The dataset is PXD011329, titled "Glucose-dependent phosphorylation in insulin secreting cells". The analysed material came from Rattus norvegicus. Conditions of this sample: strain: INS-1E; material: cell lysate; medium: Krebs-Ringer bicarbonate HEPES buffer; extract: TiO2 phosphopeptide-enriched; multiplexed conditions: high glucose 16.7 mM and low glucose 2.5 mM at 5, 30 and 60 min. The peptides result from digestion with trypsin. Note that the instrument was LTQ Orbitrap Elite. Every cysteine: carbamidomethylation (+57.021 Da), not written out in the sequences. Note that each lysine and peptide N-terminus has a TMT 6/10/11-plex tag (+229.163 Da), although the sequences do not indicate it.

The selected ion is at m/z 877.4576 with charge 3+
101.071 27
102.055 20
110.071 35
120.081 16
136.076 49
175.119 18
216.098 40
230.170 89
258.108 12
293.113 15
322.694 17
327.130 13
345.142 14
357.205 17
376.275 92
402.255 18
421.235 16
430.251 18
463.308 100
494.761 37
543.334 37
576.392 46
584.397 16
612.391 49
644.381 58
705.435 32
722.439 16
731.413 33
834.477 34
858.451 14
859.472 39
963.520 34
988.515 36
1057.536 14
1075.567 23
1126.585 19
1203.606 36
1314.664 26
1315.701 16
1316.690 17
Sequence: AEITSQESQISTYEEELSK (99%)
PTMs: only the fixed ones; Elemental formula: C107[13C]8H186N24[15N]2O43; Matched intensity: 77%; Backbone bonds with an ion: 15 of 18; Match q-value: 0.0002; Stretches of unproven order: A1-E2, S8-Q9, S11-T12
Assignments: 376.275 y1+; 463.308 y2+; 576.392 y3+; 705.435 y4+; 834.477 y5+; 963.520 y6+; 1126.585 y7+; 1314.664 y9+; 430.251 b2+; 543.334 b3+; 644.381 b4+; 731.413 b5+; 859.472 b6+; 988.515 b7+; 1203.606 b9+; 1316.690 b10+; 1057.536 b8-H2O+; 402.255 a2+; 216.098 SQ internal; 258.108 QE internal; 293.113 YE internal; 327.130 SQE-H2O internal; 345.142 SQE internal; 101.071 Imm-Q; 102.055 Imm-E; 136.076 Imm-Y; 230.170 tag ion